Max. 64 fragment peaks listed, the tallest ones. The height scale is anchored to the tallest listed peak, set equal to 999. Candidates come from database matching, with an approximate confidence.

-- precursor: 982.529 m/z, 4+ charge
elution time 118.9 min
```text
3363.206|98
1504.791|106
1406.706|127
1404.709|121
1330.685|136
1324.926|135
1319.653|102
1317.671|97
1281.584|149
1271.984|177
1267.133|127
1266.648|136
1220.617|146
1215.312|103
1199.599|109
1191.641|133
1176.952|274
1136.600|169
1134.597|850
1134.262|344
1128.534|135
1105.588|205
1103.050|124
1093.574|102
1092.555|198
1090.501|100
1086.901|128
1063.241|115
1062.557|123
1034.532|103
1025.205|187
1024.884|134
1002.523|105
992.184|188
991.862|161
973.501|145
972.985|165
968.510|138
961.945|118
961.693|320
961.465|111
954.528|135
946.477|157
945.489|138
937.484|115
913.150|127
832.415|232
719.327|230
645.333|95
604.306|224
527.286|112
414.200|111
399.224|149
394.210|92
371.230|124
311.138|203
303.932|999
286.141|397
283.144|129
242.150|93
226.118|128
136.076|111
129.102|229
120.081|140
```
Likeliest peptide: IGDLQSQIVSLLKAEQGSGPVSGEKDVVFLIDGSEGVR
Estimated confidence: 90%
Elemental formula: C171H284N46O59
Theoretical neutral mass: 3926.0637 Da
Cleavages seen: 15 of 37
Organism: Mus musculus
Precursor neutral mass: 3926.087 Da
Order not fixed by the main ion series: G2-D3, S6-Q7, S10-L12, A14-V27, G33-R38
Peaks accounted for: y33^3+ isotope = 1134.597, b3 = 286.141, y33^3+ = 1134.262, y34^3+ = 1176.952, y8 = 832.415, y7 = 719.327, y6 = 604.306, y10 = 1092.555, y37^3+ = 1271.984, y29^3+ = 991.862, b4 = 399.224, imm F = 120.081, y9 = 945.489, y26^2+ = 1330.685, y25^2+ = 1266.648, b9 = 954.528, y30^3+ = 1024.884, y11 = 1191.641, a4 = 371.230, y31^3+ = 1062.557, b9-NH3 = 937.484, b5 = 527.286, internal-GDLQ = 414.200, b20-H2O^2+ = 1002.523, y22-H2O^2+ = 1093.574

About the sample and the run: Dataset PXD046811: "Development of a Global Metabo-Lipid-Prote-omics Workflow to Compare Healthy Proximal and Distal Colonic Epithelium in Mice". Sample origin: Mus musculus. Conditions of this sample: genotype: wild type; health: healthy. The protease here was trypsin. Tandem mass spectra were obtained on Q Exactive HF-X by means of HCD fragmentation.